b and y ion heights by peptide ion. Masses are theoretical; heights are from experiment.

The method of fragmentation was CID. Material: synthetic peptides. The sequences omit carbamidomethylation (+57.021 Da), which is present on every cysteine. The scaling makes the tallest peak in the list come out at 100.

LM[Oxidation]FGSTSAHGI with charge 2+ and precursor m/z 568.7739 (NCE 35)
189.123	1	y2
242.629	1	y5^2
261.127	21	b2
293.153	1	y6^2
326.182	4	y3
336.669	1	y7^2
365.180	1	y8^2
397.219	3	y4
408.195	8	b3
438.714	2	y9^2
465.217	3	b4
474.716	8	b9^2
484.251	8	y5
503.227	6	b10^2
512.232	11	y10^2
552.249	3	b5
585.299	7	y6
653.296	1	b6
672.331	8	y7
729.353	26	y8
740.328	1	b7
811.365	1	b8
876.421	100	y9
948.424	1	b9
1005.446	1	b10
1023.456	2	y10

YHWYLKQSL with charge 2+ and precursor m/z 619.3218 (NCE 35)
219.134	4	y2
238.147	1	y4^2
301.130	81	b2
347.193	4	y3
376.221	1	y6^2
382.182	1	b5^2
446.229	1	b6^2
469.261	2	y7^2
475.287	19	y4
487.209	38	b3
510.259	12	b7^2
537.790	29	y8^2
553.775	26	b8^2
588.372	19	y5
650.272	10	b4
751.435	34	y6
763.356	25	b5
891.451	14	b6
937.514	100	y7
1019.510	8	b7
1074.573	1	y8
1106.542	1	b8

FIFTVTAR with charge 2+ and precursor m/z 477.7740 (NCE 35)
175.119	1	y1
223.640	1	y4^2
246.156	2	y2
261.160	34	b2
347.204	16	y3
347.698	16	y6^2
404.240	1	y7^2
408.228	7	b3
446.272	8	y4
509.276	4	b4
547.320	14	y5
608.344	5	b5
694.388	100	y6
709.392	1	b6
780.429	1	b7
807.472	1	y7

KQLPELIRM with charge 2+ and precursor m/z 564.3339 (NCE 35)
234.152	1	b4^2
257.161	4	b2
306.159	4	y2
331.189	1	y5^2
355.216	1	b6^2
370.245	15	b3
379.715	10	y6^2
411.758	1	b7^2
419.243	3	y3
436.257	1	y7^2
467.298	1	b4
500.286	3	y8^2
532.328	9	y4
596.340	3	b5
661.370	3	y5
709.424	1	b6
758.423	100	y6
822.508	3	b7
871.507	51	y7
978.609	1	b8
999.566	46	y8

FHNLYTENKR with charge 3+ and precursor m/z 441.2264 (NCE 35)
152.111	1	y2^2
175.119	4	y1
200.092	7	b3^2
209.132	11	y3^2
256.634	1	b4^2
273.653	1	y4^2
285.135	49	b2
303.214	4	y2
324.177	22	y5^2
338.166	1	b5^2
388.690	2	b6^2
399.178	5	b3
405.709	12	y6^2
417.257	19	y3
453.211	3	b7^2
462.251	10	y7^2
510.233	9	b8^2
512.262	12	b4
519.272	100	y8^2
546.299	15	y4
574.280	1	b9^2
587.802	25	y9^2
647.347	24	y5
675.325	7	b5
776.373	2	b6
810.410	9	y6
905.415	3	b7
923.495	1	y7
1019.458	1	b8
1037.537	1	y8
1147.553	1	b9

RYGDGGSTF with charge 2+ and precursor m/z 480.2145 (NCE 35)
166.086	44	y1
267.134	27	y2
275.124	1	b5^2
320.172	5	b2
347.151	1	b7^2
354.166	3	y3
377.193	5	b3
397.675	11	b8^2
411.187	1	y4
468.209	2	y5
492.220	5	b4
549.242	4	b5
583.236	4	y6
606.263	8	b6
640.257	5	y7
693.295	35	b7
794.343	100	b8
803.321	1	y8

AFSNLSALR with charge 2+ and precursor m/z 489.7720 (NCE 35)
175.119	7	y1
219.113	25	b2
280.182	1	y5^2
288.203	10	y2
306.145	7	b3
337.203	1	y6^2
359.240	21	y3
380.719	8	y7^2
420.188	4	b4
446.272	79	y4
454.253	9	y8^2
533.272	31	b5
559.356	16	y5
620.304	8	b6
673.399	18	y6
691.341	3	b7
760.431	100	y7
804.425	7	b8
907.500	1	y8

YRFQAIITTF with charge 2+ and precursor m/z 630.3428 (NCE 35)
267.134	21	y2
320.172	2	b2
368.182	13	y3
390.214	2	b6^2
467.240	2	b3
481.266	21	y4
497.279	7	b8^2
547.803	100	b9^2
548.811	4	y9^2
594.350	10	y5
595.299	8	b4
665.387	2	y6
666.336	4	b5
779.420	41	b6
793.445	2	y7
892.504	43	b7
940.514	2	y8
993.552	19	b8
1094.599	10	b9
1096.615	1	y9

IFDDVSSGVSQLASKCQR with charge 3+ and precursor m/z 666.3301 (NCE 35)
232.108	1	y3^2
261.160	5	b2
296.155	1	y4^2
303.178	1	y2
339.671	1	y5^2
375.190	1	y6^2
376.187	2	b3
431.732	1	y7^2
463.208	1	y3
491.214	2	b4
495.761	1	y8^2
539.277	2	y9^2
588.811	1	y10^2
590.282	5	b5
591.303	1	y4
617.322	5	y11^2
660.838	2	y12^2
677.314	1	b6
678.335	1	y5
704.354	19	y13^2
749.372	1	y6
753.888	8	y14^2
764.346	1	b7
767.891	1	b15^2
811.402	11	y15^2
821.368	1	b8
862.456	1	y7
868.915	100	y16^2
911.936	1	b17^2
920.436	1	b9
942.449	18	y17^2
990.515	1	y8
1007.468	1	b10
1077.547	1	y9
1135.527	1	b11
1233.637	1	y11
1248.611	1	b12
1319.648	1	b13
1320.669	1	y12
1406.680	1	b14

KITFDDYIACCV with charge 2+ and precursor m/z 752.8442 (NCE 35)
242.186	3	b2
278.117	34	y2
343.234	4	b3
438.148	35	y3
442.213	4	b7^2
490.302	5	b4
498.755	3	b8^2
509.185	44	y4
534.274	6	b9^2
605.329	14	b5
614.289	11	b10^2
622.269	29	y5
694.305	89	b11^2
720.356	27	b6
785.332	10	y6
883.420	29	b7
900.359	10	y7
996.504	100	b8
1015.386	14	y8
1067.541	58	b9
1162.454	5	y9
1227.571	44	b10
1263.502	7	y10
1376.586	1	y11
1387.602	2	b11

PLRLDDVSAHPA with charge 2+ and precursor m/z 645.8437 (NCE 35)
187.108	8	y2
211.144	1	b2
291.156	1	y6^2
324.167	4	y3
367.245	4	b3
395.204	7	y4
405.229	1	b7^2
406.183	1	y8^2
448.745	1	b8^2
480.329	3	b4
482.236	7	y5
484.264	4	b9^2
552.793	100	b10^2
581.304	40	y6
595.356	16	b5
597.317	4	y11^2
601.320	41	b11^2
696.331	8	y7
710.383	39	b6
809.452	7	b7
811.358	2	y8
896.484	5	b8
924.442	5	y9
967.521	65	b9
1080.543	1	y10
1104.580	63	b10
1193.627	1	y11
1201.632	1	b11

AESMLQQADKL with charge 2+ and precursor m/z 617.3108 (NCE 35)
201.087	21	b2
260.197	34	y2
288.119	23	b3
351.693	1	y6^2
375.224	33	y3
408.235	4	y7^2
419.159	8	b4
446.261	39	y4
473.755	2	y8^2
517.271	50	y9^2
532.244	65	b5
551.763	89	b10^2
574.320	45	y5
581.792	6	y10^2
660.302	71	b6
702.378	60	y6
788.361	41	b7
815.462	48	y7
859.398	45	b8
946.503	22	y8
974.425	100	b9
1033.535	68	y9
1102.520	24	b10

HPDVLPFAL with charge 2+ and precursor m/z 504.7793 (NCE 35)
203.139	6	y2
235.119	1	b2
330.179	2	b6^2
350.146	1	b3
350.207	1	y3
403.713	10	b7^2
439.232	100	b8^2
447.260	31	y4
449.214	1	b4
560.344	1	y5
562.298	35	b5
659.351	1	b6
659.413	1	y6
774.440	1	y7
806.420	22	b7
877.457	27	b8